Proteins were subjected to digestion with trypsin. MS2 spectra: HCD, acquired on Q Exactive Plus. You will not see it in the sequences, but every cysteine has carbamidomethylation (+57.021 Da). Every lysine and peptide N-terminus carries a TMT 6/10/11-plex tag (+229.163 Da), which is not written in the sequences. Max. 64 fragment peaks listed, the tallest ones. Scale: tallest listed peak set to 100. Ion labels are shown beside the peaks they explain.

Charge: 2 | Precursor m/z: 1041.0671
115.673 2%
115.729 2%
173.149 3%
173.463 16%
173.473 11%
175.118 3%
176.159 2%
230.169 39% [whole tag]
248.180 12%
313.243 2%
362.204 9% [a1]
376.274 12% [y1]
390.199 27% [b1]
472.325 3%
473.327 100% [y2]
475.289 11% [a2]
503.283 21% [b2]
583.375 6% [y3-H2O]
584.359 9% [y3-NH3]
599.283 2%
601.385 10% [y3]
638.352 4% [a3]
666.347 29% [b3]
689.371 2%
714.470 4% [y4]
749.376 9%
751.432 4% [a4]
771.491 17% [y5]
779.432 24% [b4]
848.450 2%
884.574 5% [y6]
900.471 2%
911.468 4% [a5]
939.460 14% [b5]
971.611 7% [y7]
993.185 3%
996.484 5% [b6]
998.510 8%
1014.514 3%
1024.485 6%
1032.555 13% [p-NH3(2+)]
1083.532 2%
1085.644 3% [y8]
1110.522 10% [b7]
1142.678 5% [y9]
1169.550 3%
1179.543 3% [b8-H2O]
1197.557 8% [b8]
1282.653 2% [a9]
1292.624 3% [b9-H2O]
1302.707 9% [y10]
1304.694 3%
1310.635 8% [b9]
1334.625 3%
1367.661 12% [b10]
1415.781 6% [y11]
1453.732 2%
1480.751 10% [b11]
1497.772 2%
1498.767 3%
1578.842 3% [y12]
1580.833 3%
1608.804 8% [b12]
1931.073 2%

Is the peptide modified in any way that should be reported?
Modifications to report: none.

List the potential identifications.
CIYLCGNSLGLQPK
Estimated confidence: 99%

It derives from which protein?
Kynureninase (BNA5, G0S6V5, Chaetomium thermophilum), residues 65 to 78.

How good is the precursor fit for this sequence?
Calculation gives m/z 1041.0680, hence an error of -0.9 ppm.